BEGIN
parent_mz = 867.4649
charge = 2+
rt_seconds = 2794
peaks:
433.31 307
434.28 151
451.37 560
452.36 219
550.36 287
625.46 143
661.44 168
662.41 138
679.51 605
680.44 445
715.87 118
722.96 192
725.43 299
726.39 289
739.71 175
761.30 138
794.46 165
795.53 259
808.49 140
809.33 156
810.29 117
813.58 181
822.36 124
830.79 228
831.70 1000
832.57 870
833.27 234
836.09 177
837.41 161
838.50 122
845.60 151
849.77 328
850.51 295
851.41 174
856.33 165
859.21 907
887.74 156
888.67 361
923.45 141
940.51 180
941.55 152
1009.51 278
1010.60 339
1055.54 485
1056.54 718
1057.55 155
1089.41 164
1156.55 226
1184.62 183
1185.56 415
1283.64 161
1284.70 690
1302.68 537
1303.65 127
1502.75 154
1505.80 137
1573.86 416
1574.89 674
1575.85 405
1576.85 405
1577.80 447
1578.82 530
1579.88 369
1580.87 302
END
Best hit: (tmtpro)-QYESQDEVK(tmtpro) (99%)
Mods: a TMTpro tag on the N-terminus and a TMTpro tag on K9 | Residues whose order the peaks leave open: Y2-E3, S4-Q5
Fragment matches:
y1 +K(tmtpro): 451.37
y2 +V: 550.36
y3 +E: 679.51
y6 +SQD: 1009.51
b1 +(tmtpro)-Q: 433.31
b3 +YE: 725.43
b5 +SQ: 940.51
b6 +D: 1055.54
b7 +E: 1184.62
b8 +V: 1283.64
y3-H2O: 661.44
b4-NH3: 795.53
b5-NH3: 923.45
a7: 1156.55
y4 or b4-H2O: 794.46
y1 13C: 452.36

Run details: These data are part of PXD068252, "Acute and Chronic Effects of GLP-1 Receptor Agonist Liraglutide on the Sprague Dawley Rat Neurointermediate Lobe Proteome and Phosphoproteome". Organism: Rattus norvegicus. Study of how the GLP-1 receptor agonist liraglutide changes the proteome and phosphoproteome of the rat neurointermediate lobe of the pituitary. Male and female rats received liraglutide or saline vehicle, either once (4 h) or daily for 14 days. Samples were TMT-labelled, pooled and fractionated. Sample details: material: neurointermediate lobe of pituitary; strain: Sprague Dawley; fraction: 10. The peptides come from proteins digested with trypsin. The instrument was Orbitrap Fusion Lumos, and the fragmentation method was CID. Low-resolution MS/MS; allow 0.5 m/z on fragment masses.